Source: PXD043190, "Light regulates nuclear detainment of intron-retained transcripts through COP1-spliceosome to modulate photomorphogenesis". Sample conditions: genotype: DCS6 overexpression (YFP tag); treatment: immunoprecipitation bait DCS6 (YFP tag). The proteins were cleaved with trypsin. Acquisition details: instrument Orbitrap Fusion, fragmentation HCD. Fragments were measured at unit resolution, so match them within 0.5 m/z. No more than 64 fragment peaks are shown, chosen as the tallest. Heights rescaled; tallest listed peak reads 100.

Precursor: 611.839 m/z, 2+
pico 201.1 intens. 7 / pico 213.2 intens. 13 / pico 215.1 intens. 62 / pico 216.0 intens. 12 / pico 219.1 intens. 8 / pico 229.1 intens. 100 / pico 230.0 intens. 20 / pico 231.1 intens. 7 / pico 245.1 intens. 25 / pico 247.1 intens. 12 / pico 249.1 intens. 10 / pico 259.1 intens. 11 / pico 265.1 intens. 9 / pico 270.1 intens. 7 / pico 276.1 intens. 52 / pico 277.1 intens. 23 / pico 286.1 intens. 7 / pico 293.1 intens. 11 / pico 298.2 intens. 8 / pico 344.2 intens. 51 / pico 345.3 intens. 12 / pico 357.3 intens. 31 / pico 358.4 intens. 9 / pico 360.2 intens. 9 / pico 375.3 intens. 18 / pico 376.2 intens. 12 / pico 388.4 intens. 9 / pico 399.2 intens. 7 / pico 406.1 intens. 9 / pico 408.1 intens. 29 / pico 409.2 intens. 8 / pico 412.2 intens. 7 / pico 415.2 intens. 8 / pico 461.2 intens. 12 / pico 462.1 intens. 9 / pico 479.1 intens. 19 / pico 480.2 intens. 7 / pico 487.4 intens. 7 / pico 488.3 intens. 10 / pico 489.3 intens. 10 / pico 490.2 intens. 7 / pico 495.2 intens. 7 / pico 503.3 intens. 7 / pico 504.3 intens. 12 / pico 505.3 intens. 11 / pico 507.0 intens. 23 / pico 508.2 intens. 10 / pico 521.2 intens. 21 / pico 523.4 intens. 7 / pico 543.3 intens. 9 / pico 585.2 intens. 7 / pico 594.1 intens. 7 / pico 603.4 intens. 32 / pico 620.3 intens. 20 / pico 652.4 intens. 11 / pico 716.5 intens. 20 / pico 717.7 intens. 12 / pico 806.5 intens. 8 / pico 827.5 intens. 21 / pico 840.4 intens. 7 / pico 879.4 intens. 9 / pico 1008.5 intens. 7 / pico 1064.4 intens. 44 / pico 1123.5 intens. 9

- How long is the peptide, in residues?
  Residue count: 10.

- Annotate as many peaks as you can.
  y2 (229.1); y3 (357.3); y4 (504.3); y5 (603.4); y6 (716.5); y7 (879.4); y8 (1008.5); y9 (1123.5); b2 (215.1); b3 (344.2); b5 (620.3); y4-NH3 (487.4); b4-H2O (489.3); a4 (479.1); y3 isotope (358.4); y6 isotope (717.7)

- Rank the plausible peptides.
  VDEYIVFKPL
Match probability: 0.99
Runners-up: nothing close

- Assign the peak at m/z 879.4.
  Identity of m/z 879.4: y7 - the last 7 residues (YIVFKPL), charge 1+.

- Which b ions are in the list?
  b2, b3 and b5.